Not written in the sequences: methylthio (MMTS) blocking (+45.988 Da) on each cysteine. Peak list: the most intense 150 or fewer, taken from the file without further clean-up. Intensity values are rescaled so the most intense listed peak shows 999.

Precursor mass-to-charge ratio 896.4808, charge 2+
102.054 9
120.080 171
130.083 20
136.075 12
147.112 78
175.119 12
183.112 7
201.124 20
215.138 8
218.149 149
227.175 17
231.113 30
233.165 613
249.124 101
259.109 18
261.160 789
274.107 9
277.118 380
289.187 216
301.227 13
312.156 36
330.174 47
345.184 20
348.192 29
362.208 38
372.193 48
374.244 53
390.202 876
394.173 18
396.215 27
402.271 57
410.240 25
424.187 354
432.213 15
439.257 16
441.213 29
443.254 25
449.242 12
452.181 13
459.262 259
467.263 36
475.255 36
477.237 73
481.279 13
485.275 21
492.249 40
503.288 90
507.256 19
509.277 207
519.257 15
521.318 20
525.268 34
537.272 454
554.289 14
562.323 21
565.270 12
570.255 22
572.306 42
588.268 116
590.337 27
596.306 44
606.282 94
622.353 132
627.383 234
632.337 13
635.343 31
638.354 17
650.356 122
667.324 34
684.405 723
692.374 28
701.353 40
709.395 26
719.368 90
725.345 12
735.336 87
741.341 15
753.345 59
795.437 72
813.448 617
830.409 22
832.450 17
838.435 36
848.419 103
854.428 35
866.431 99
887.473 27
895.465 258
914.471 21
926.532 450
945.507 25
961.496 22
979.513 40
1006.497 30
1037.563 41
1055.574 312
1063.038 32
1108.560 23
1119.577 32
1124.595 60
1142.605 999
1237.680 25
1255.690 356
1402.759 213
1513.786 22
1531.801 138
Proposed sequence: IFEFLSEIEGPAGLAAK, probability 0.99
Modified residues: none
Elemental formula: C84H130N18O25
Calculated monoisotopic mass: 1790.9455 Da
Mass error: +0.9 ppm
Intensity explained: 80%
Bonds covered: 13 of 16
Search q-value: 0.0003
Taxon: Heligmosomoides polygyrus
Neutral mass: 1790.947 Da
Residues whose order the peaks leave open: I1-F2, P11-G13
Assigned peaks:
102.054	Imm-E
120.080	Imm-F
147.112	y_1
201.124	y_2-17
218.149	y_2
233.165	a_2
249.124	int(FE-28)
259.109	int(FE-18)
261.160	b_2
277.118	int(FE)
289.187	y_3
348.192	int(FLS)
362.208	a_3
372.193	b_3-18
390.202	b_3
402.271	y_4
410.240	int(PAGLA)
424.187	int(FEF)
443.254	int(LSEI)
477.237	int(EFLS)
481.279	int(PAGLAA)
509.277	a_4
519.257	b_4-18
537.272	b_4
627.383	y_7
650.356	b_5
684.405	y_8
795.437	y_9-18
813.448	y_9
838.435	a_7
848.419	b_7-18
866.431	b_7
887.473	precursor-18^2
926.532	y_10
961.496	b_8-18
979.513	b_8
1037.563	y_11-18
1055.574	y_11
1108.560	b_9
1124.595	y_12-18
1142.605	y_12
1237.680	y_13-18
1255.690	y_13
1402.759	y_14
1513.786	y_15-18
1531.801	y_15

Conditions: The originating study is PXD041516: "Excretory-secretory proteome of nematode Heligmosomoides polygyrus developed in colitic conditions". The origin of the sample is Heligmosomoides polygyrus bakeri. Conditions of this sample: material: excretory-secretory products; time: L4 stage (6 days post infection). The digestion used trypsin. The instrument was LTQ Orbitrap Elite.